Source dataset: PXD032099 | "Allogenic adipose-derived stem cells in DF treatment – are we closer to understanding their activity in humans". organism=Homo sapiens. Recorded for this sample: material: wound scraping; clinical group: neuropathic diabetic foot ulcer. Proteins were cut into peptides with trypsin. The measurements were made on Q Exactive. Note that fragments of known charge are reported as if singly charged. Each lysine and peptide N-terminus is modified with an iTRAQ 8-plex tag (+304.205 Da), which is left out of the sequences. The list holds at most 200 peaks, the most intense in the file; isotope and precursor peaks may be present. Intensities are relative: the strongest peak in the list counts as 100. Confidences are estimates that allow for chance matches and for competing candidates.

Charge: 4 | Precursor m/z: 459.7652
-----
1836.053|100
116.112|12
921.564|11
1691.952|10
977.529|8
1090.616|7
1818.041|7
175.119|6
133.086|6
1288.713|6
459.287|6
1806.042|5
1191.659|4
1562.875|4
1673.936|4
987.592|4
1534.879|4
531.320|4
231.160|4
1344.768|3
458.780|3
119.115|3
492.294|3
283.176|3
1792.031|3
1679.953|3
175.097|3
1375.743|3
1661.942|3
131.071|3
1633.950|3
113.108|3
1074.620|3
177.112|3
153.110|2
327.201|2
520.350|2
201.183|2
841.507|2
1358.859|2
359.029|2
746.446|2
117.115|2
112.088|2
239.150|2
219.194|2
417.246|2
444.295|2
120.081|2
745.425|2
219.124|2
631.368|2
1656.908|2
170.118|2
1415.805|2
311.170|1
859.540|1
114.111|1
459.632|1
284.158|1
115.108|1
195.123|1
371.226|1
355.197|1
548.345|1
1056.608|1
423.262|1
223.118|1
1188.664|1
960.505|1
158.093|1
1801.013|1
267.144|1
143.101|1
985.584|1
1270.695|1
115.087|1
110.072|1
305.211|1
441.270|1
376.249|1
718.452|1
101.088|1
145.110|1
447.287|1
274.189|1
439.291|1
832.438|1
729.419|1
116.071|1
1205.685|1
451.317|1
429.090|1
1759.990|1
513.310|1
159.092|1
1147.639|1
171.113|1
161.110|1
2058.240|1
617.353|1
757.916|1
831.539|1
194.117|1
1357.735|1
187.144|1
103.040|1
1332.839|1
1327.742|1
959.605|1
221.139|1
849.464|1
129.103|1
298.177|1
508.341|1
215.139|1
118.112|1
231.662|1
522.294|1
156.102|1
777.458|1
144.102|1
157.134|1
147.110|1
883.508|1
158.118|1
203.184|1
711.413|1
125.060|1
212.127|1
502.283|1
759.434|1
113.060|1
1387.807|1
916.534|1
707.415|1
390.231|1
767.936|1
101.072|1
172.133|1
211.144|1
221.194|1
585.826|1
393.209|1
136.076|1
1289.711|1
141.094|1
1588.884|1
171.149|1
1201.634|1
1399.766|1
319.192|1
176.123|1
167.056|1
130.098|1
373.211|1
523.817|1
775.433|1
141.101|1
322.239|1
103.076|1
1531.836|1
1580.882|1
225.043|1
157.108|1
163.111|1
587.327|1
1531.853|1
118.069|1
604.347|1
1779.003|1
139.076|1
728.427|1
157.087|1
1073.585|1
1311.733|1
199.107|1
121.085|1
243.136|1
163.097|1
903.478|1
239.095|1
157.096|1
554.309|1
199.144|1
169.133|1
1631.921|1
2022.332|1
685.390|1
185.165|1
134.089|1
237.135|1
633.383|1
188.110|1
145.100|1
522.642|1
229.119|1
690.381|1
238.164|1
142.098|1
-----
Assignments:
112.088 → immonium R-NH3
113.108 → reporter
114.111 → reporter
115.108 → reporter
116.112 → reporter
117.115 → reporter
118.112 → reporter
119.115 → reporter
157.108 → y1-H2O
158.093 → y1-NH3
175.119 → y1
176.123 → y1 M+1
231.160 → b1++
231.662 → b1++ M+1
274.189 → y2
305.211 → intact tag
373.211 → y6-NH3++
492.294 → y4
520.350 → a2
531.320 → b2-NH3
548.345 → b2
585.826 → b9-H2O++
587.327 → y11-H2O++
631.368 → y5-NH3
718.452 → a4
729.419 → b4-NH3
746.446 → b4
831.539 → a5
832.438 → y7-NH3
849.464 → y7
859.540 → b5
903.478 → y8-NH3
960.505 → y9-NH3
977.529 → y9
987.592 → b7
1056.608 → b8-H2O
1073.585 → y10-NH3
1074.620 → b8
1090.616 → y10
1188.664 → b9
1191.659 → y11
1270.695 → y12-H2O
1288.713 → y12
1289.711 → y12 M+1
1327.742 → b10-NH3
1344.768 → b10
1357.735 → y13-H2O
1375.743 → y13
1387.807 → a11
1415.805 → b11
1534.879 → a12
1562.875 → b12
1633.950 → a13
1661.942 → b13
1836.053 → precursor
Putative peptide: RSPTLGASNRAFVR
Confidence: 0.99
Next best: none found
Modifications: only the fixed ones; Formula: C72[13C]7H134N27[15N]O22; Calculated mass: 1835.0433 Da; Precursor mass error: -6.3 ppm; Matched intensity: 56%; Cleavages seen: 12 of 13; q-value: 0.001; Organism: Homo sapiens; Neutral mass: 1835.032 Da